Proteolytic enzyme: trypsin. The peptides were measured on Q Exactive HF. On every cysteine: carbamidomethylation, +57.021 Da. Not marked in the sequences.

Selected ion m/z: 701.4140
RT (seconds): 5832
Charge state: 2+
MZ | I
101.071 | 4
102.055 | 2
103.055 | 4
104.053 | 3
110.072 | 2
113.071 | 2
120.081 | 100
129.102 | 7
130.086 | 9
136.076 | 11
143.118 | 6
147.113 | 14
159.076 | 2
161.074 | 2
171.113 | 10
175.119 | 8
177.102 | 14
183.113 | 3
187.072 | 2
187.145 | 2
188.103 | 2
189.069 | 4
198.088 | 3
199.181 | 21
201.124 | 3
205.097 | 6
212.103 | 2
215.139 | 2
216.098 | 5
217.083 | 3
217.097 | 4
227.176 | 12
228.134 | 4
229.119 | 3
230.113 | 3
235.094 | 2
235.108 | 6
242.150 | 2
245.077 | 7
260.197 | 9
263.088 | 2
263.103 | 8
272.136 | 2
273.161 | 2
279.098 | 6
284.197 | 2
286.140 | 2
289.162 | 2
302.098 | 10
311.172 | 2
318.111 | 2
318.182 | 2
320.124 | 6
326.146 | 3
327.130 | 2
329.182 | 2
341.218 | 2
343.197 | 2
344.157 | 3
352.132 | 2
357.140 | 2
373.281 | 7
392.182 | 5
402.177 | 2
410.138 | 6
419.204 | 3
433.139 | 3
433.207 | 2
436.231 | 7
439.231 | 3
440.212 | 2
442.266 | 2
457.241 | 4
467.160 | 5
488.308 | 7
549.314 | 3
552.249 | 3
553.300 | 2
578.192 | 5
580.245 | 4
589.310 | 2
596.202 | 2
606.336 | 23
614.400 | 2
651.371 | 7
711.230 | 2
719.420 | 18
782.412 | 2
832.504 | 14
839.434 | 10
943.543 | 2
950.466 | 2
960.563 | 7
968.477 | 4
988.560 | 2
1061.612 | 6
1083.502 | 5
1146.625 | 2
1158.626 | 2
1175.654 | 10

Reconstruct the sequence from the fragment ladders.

Taking the precursor at m/z 701.4140 with its charge of 2+, we get a neutral mass of 1400.813 Da.

y series from the C-terminal end, starting value H2O + H+ (19.018):
y1 175.119: +156.101 = R
y2 289.162: +114.043 = N
y3 436.231: +147.069 = F
y4 549.314: +113.083 = L/I
y5 606.336: +57.022 = G
y6 719.420: +113.084 = L/I
y7 832.504: +113.084 = L/I
y8 960.563: +128.059 = Q
y9 1061.612: +101.049 = T
y10 1175.654: +114.042 = N
Last y ion to whole peptide (MH+): 226.17 = perhaps L/I + L/I

Reading the b ions from the N-terminus, with a proton (1.007) as the start:
b2 227.176: +226.169 = perhaps L/I + L/I
b3 341.218: +114.042 = N
b4 442.266: +101.048 = T

Combined: {226.169}NTQLLGLFNR. These steps give only the mass of each gap. Leu and Ile weigh the same, so both are written L.

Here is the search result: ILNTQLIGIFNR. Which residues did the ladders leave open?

226.169 = IL (calculated 226.168)
Calculated mass 1400.814 Da; observed 1400.813 Da.

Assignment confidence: very strong
Explained peaks: imm Q 101.071, imm F 120.081, y1 175.119, int NT-CO 188.103, int NT-H2O 198.088, a2 199.181, int TQ-H2O 212.103, int NT 216.098, b2 227.176, int LN 228.134, int TQ 230.113, int QL 242.150, y2-NH3 272.136, int LIG 284.197, y2 289.162, int LNT-H2O 311.172, int NTQ-H2O 326.146, int LNT 329.182, b3 341.218, int TQL 343.197, int NTQ 344.157, y3-NH3 419.204, y3 436.231, b4 442.266, int LNTQ 457.241, y4 549.314, b5-NH3 553.300, y5-NH3 589.310, y5 606.336, y6 719.420, y7 832.504, y8-NH3 943.543, y8 960.563, y9 1061.612, y10-NH3 1158.626, y10 1175.654
Likely interfering peptide: LGFDEGMYDLIK (2+), giving y1 147.113, b2 171.113, y2 260.197, b3 318.182, y3 373.281, b4 433.207, y4 488.308, y5 651.371, y6 782.412, y7 839.434, y8 968.477, y9 1083.502